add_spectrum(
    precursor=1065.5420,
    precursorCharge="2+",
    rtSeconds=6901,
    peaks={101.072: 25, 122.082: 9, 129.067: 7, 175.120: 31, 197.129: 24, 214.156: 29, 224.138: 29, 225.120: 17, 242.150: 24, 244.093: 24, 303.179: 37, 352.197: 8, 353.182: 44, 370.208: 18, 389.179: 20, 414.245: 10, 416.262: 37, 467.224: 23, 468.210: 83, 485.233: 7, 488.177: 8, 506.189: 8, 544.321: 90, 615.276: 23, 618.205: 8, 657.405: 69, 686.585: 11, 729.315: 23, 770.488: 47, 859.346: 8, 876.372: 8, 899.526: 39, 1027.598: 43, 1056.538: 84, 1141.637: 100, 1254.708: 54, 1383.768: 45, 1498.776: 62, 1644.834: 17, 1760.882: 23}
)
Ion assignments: {"y(1)": 175.12, "y(2)": 303.18, "y(3)": 416.26, "y(4)": 544.32, "y(5)": 657.41, "y(6)": 770.49, "y(7)": 899.53, "y(8)": 1027.60, "y(9)": 1141.64, "y(10)": 1254.71, "y(11)": 1383.77, "y(12)": 1498.78, "y(14)": 1760.88, "b(2)": 242.15, "b(3)": 370.21, "b(4)": 485.23, "b(7)": 876.37, "b(2)-H2O": 224.14, "b(2)-NH3": 225.12, "b(3)-H2O": 352.20, "b(3)-NH3": 353.18, "b(4)-H2O": 467.22, "b(4)-NH3": 468.21, "b(5)-NH3": 615.28, "b(6)-H2O": 729.32, "b(7)-NH3": 859.35, "a(1)": 101.07, "a(2)": 214.16, "precursor-H2O(2+)": 1056.54, "int. QD": 244.09, "int. QDFD": 506.19}
Top candidate: QLQDFDELNQELIQLQR (99%)
Mods: none | Calculated monoisotopic mass: 2129.0753 Da | Mass error: -2.7 ppm | Backbone bonds with an ion: 15 of 16 | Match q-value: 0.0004 | Protein's organism: Paramecium tetraurelia | Residues whose order the peaks leave open: Q1-L2

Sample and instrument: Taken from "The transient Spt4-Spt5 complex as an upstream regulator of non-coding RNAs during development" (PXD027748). Species sampled: Paramecium tetraurelia. The sample: material: whole-cell extract; time: beginning of sexual cycle (meiosis); medium: WGP medium, then starved; extract: anti-FLAG immunoprecipitate. The proteins were cleaved with trypsin. The instrument used was Q Exactive.